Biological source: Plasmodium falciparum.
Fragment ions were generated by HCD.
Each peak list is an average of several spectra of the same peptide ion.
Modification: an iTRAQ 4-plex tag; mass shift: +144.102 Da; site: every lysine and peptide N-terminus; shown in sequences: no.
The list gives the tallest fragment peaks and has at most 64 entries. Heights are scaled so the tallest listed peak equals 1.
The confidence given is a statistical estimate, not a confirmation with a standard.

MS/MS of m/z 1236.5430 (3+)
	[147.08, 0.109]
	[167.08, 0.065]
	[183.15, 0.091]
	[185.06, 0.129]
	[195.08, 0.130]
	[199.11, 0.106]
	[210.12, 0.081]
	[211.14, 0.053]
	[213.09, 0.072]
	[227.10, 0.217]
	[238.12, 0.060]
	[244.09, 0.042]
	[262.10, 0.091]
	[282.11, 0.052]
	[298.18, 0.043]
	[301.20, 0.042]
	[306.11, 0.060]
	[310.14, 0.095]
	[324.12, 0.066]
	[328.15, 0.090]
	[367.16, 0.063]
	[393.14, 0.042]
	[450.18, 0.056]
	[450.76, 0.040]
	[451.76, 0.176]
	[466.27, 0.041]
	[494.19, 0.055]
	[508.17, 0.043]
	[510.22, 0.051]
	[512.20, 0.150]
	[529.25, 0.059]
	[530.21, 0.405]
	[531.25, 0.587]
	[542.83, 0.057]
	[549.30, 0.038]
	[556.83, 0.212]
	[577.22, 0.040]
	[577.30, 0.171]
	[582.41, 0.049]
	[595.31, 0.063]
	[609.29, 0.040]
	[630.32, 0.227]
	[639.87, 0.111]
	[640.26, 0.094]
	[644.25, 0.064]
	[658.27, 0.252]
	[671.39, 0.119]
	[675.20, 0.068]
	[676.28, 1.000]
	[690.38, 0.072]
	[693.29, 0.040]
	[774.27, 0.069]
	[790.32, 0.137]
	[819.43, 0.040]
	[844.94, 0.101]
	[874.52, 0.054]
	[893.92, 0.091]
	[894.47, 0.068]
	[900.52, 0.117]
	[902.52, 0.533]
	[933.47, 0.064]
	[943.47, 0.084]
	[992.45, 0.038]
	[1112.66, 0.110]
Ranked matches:
#1 SPSDVKPLPS[Phospho]PDT[Phospho]DVPLSS[Phospho]VEIENPETSDQ 45%
#2 SPSDVKPLPS[Phospho]PDT[Phospho]DVPLS[Phospho]SVEIENPETSDQ 40%
These differ only in where the modification sits.
Assignments (first sequence): 676.28 y6, 531.25 b4, 902.52 b6, 530.21 int(PETSD), 658.27 y6-H2O, 630.32 b5, 227.10 int(PE), 556.83 b8++, 451.76 b6++, 790.32 y7, 671.39 int(PSDVK), 639.87 b10-H3PO4++, 1112.66 b8, 147.08 y1, 199.11 int(PE-CO), 310.14 int(PET-H2O), 893.92 b14-H3PO4++, 183.15 int(PL-CO), 262.10 y2, 328.15 int(PET), 943.47 b15-H3PO4++, 213.09 int(PD), 450.18 y4, 874.52 a6, 211.14 int(PL), 582.41 int(VKPL), 298.18 int(PLS), 301.20 a2, 244.09 y2-H2O, 693.29 int(PLSS[Phospho]VE), 992.45 b15++